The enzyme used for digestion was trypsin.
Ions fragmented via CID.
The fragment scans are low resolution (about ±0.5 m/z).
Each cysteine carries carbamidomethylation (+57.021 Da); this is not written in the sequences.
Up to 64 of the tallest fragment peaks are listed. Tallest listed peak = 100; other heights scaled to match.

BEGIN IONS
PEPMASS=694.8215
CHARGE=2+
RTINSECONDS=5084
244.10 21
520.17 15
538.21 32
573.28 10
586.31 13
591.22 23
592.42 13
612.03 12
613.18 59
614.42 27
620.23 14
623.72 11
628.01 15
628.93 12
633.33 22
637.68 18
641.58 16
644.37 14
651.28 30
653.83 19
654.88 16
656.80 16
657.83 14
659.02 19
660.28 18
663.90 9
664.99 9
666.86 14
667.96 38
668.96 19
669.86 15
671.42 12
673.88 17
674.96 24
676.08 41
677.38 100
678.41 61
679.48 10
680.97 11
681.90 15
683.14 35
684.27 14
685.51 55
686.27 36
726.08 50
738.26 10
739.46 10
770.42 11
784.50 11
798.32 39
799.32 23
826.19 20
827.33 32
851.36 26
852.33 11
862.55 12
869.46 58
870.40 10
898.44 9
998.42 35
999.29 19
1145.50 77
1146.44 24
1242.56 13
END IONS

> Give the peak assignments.
538.21 y4, 651.28 y5 +L, 798.32 y6 +F, 869.46 y7 +A, 998.42 y8 +E, 1145.50 y9 +F, 244.10 b2 +DQ, 520.17 b4 +FE, 591.22 b5 +A, 738.26 b6 +F, 851.36 b7 +L, 1242.56 b10 +DEF, 633.33 y5-H2O, 573.28 y9^2 or b5-H2O, 685.51 prec-H2O^2, 799.32 y6 iso1, 870.40 y7 iso1, 999.29 y8 iso1, 1146.44 y9 iso1

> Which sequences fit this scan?
DQFEAFLDEFK, 0.99

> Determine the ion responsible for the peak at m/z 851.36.
The peak at m/z 851.36 is b7: the first 7 residues (DQFEAFL), charge 1+.

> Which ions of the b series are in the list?
b2, b4, b5, b6, b7 and b10.